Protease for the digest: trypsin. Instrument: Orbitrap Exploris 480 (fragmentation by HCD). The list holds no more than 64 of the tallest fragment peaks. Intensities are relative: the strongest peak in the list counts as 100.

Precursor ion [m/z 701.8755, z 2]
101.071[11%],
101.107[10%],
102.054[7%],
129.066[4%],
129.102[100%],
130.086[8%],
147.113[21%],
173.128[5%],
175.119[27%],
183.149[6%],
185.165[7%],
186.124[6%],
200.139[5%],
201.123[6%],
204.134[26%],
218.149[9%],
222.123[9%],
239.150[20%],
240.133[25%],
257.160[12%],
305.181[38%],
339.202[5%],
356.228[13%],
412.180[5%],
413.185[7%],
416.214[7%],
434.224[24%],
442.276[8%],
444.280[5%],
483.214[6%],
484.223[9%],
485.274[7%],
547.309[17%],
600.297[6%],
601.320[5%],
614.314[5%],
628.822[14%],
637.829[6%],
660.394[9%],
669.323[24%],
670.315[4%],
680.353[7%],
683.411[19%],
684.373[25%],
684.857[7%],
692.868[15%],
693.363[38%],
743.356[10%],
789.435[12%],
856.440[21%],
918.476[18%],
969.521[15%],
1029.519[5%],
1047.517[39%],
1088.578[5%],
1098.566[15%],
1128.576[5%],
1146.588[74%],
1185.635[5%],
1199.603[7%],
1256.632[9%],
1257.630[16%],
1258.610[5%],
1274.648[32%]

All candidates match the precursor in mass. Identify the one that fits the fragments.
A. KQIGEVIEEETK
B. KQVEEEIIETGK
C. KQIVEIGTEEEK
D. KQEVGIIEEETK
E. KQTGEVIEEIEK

The answer is B.

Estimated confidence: 0.99
Peak labels: immonium Q 101.07, a1 101.11, immonium E 102.05, y1-H2O 129.10, y1-NH3 130.09, y1 147.11, y2-H2O 186.12, y2 204.13, b2-H2O 239.15, b2-NH3 240.13, b2 257.16, y3 305.18, b3-NH3 339.20, b3 356.23, y4-H2O 416.21, y4 434.22, b4 485.27, y5 547.31, b5 614.31, b11++ 628.82, y11++ 637.83, y6 660.39, p-H2O++ 692.87, p-NH3++ 693.36, b6 743.36, y7 789.44, b7 856.44, y8 918.48, b8 969.52, y9 1047.52, b9 1098.57, y10-H2O 1128.58, y10 1146.59, b10 1199.60, b11 1256.63, y11-NH3 1257.63, y11 1274.65